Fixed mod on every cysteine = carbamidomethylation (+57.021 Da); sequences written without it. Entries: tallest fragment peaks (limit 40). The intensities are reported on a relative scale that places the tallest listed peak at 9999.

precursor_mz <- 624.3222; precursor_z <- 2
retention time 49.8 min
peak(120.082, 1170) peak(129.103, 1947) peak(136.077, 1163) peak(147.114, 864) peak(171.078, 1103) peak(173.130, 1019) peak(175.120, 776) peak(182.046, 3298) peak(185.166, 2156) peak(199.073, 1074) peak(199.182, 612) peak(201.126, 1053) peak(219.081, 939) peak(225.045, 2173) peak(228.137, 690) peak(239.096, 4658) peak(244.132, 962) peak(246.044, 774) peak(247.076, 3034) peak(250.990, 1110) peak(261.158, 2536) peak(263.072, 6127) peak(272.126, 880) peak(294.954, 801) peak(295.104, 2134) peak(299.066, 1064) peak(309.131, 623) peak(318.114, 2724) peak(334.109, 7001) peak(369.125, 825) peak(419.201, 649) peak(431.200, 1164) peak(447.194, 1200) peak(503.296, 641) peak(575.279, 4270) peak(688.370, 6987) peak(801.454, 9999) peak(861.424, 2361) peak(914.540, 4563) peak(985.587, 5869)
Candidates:
1) DM[Oxidation]ALLLNAENK (near certain, 99%)
Monoisotopic mass: 1246.6227 Da
Intensity explained: 54%
Backbone bonds with an ion: 7 of 10
Taxon: Homo sapiens
Observed mass: 1246.630 Da
Order not shown by the fragments: D1-M2, N7-E9
Fragment assignments:
peak(120.082, 1170)(n/a) peak(129.103, 1947)(y1-H2O) peak(136.077, 1163)(n/a) peak(147.114, 864)(y1) peak(171.078, 1103)(n/a) peak(173.130, 1019)(n/a) peak(175.120, 776)(n/a) peak(182.046, 3298)(n/a) peak(185.166, 2156)(n/a) peak(199.073, 1074)(b2-CH4SO) peak(199.182, 612)(n/a) peak(201.126, 1053)(n/a) peak(219.081, 939)(internal M[Oxidation]A) peak(225.045, 2173)(n/a) peak(228.137, 690)(internal LN) peak(239.096, 4658)(n/a) peak(244.132, 962)(y2-NH3) peak(246.044, 774)(n/a) peak(247.076, 3034)(n/a) peak(250.990, 1110)(n/a) peak(261.158, 2536)(y2) peak(263.072, 6127)(b2) peak(272.126, 880)(n/a) peak(294.954, 801)(n/a) peak(295.104, 2134)(n/a) peak(299.066, 1064)(n/a) peak(309.131, 623)(n/a) peak(318.114, 2724)(n/a) peak(334.109, 7001)(b3) peak(369.125, 825)(n/a) peak(419.201, 649)(a4) peak(431.200, 1164)(n/a) peak(447.194, 1200)(b4) peak(503.296, 641)(n/a) peak(575.279, 4270)(y5) peak(688.370, 6987)(y6) peak(801.454, 9999)(y7) peak(861.424, 2361)(n/a) peak(914.540, 4563)(y8) peak(985.587, 5869)(n/a)

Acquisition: The sample derives from Homo sapiens. Protease used: trypsin. Fragment ions were generated by HCD.